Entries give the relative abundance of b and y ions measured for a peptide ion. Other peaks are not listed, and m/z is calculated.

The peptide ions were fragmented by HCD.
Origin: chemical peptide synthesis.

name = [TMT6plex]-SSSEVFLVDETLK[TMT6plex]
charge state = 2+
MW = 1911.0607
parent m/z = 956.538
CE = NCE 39
mz	Rel. Int.	assignment
317.202	280	b1
376.276	780	y1
404.234	210	b2
489.360	290	y2
491.266	190	b3
590.407	280	y3
620.309	1000	b4
719.377	520	b5
834.477	280	y5
866.446	590	b6
933.545	210	y6
979.530	340	b7
1046.630	130	y7
1078.598	140	b8
1292.766	40	y9
1322.668	50	b10
1421.809	10	y10
1423.715	30	b11
1508.841	10	y11
1595.873	20	y12

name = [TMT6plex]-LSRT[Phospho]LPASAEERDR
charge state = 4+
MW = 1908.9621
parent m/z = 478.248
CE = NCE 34
mz	Rel. Int.	assignment
175.119	280	y1
223.627	100	y3 2+
288.148	810	y4 2+
290.146	50	y2
293.697	210	b3 2+
343.254	40	b1
344.169	60	y9 3+
352.670	10	y5 2+
384.204	290	b4 2+
388.188	20	y6 2+
430.286	40	b2
431.704	60	y7 2+
440.746	50	b5 2+
446.247	60	y3
467.223	110	y8 2+
489.273	10	b6 2+
515.749	1000	y9 2+
524.791	50	b7 2+
540.948	10	b12 3+
568.307	20	b8 2+
572.291	320	y10 2+
575.290	10	y4
579.291	50	b13 3+
603.826	20	b9 2+
668.347	80	b10 2+

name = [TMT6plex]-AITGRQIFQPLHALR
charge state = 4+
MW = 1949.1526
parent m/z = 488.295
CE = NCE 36
mz	Rel. Int.	assignment
175.119	210	y1
248.653	360	y4 2+
288.203	80	y2
301.207	60	b1
305.195	20	y5 2+
353.722	80	y6 2+
359.240	420	y3
364.734	100	b5 2+
414.291	80	b2
428.764	270	b6 2+
479.281	80	y12 3+
485.306	770	b7 2+
496.299	890	y4
515.339	30	b3
558.840	830	b8 2+
572.361	20	b4
609.383	310	y5
622.869	1000	b9 2+
671.396	120	b10 2+
706.436	340	y6
727.938	120	b11 2+
768.942	20	y13 2+
825.484	20	y14 2+
834.494	20	y7
969.604	10	b7
981.563	10	y8
1116.673	30	b8
1244.731	10	b9

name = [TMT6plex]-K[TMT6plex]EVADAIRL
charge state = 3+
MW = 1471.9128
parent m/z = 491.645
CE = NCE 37
mz	Rel. Int.	assignment
132.102	40	y1
288.203	30	y2
294.218	60	b1 2+
358.739	250	b2 2+
408.273	100	b3 2+
443.792	70	b4 2+
472.324	310	y4
501.305	1000	b5 2+
536.824	480	b6 2+
587.351	30	y5
593.366	140	b7 2+
658.388	440	y6
757.457	40	y7
886.499	20	y8
1001.603	10	b5
1072.640	10	b6

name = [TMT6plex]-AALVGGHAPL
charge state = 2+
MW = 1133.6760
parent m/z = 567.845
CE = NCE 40
mz	Rel. Int.	assignment
229.155	650	y2
300.192	40	y3
301.207	60	b1
372.244	180	b2
418.253	220	b7 2+
453.772	30	b8 2+
485.328	350	b3
584.397	240	b4
641.418	240	b5
698.440	1000	b6
835.499	120	b7
906.536	20	b8